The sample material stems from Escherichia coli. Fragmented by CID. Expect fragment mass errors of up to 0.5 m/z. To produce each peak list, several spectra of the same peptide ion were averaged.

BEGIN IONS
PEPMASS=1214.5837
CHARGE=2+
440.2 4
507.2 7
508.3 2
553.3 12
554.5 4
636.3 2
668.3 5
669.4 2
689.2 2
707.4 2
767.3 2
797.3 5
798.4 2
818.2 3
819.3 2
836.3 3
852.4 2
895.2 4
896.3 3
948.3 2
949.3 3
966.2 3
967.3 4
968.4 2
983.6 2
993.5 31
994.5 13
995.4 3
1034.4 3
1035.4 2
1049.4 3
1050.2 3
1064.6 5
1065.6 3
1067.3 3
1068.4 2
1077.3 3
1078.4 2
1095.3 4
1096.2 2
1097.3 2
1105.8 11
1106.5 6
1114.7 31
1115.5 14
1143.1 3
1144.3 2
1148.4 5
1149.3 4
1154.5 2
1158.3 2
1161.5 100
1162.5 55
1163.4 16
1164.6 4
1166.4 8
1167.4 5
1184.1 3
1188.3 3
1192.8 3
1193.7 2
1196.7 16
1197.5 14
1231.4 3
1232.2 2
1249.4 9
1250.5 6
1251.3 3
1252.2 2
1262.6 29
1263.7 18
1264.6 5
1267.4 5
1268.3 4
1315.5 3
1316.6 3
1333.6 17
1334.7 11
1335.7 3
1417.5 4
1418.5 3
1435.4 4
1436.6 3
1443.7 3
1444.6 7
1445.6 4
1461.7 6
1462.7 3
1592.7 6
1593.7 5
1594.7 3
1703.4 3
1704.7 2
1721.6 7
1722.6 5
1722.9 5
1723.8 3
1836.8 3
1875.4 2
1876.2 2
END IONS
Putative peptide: LSPFFDEMQATPAPVEDIHGAR
Posterior probability: 0.99
Mods: none
Formula: C108H162N28O34S
Calculated monoisotopic mass: 2427.1529 Da
Bond coverage: 14 of 21
Organism: Escherichia coli
Residues whose order the peaks leave open: L1-S2, P3-F5, P14-V15, H19-R22
Fragment matches:
- 1161.5: y11
- 1162.5: y11+i
- 993.5: y9
- 1114.7: y20²⁺
- 1262.6: y12
- 1263.7: y12+i
- 1333.6: y13
- 994.5: y9+i
- 553.3: y5
- 1334.7: y13+i
- 1249.4: b11-H2O
- 1166.4: b10
- 1444.6: y14-NH3
- 1592.7: y15
- 1461.7: y14
- 1267.4: b11
- 668.3: y6
- 1064.6: y10
- 797.3: y7
- 1593.7: y15+i
- 1148.4: b10-H2O
- 1167.4: b10+i
- 1417.5: b13-H2O
- 1445.6: y14-NH3+i
- 1268.3: b11+i
- 967.3: b8
- 440.2: y4
- 1462.7: y14+i
- 1315.5: y13-H2O
- 949.3: b8-H2O
- 1065.6: y10+i
- 1836.8: y17
- 836.3: b7
- 818.2: b7-H2O
- 1443.7: y14-H2O
- 1077.3: b9-H2O
- 707.4: b6
- 798.4: y7+i
- 968.4: b8+i
- 689.2: b6-H2O
- 669.4: y6+i
- 1704.7: y16-NH3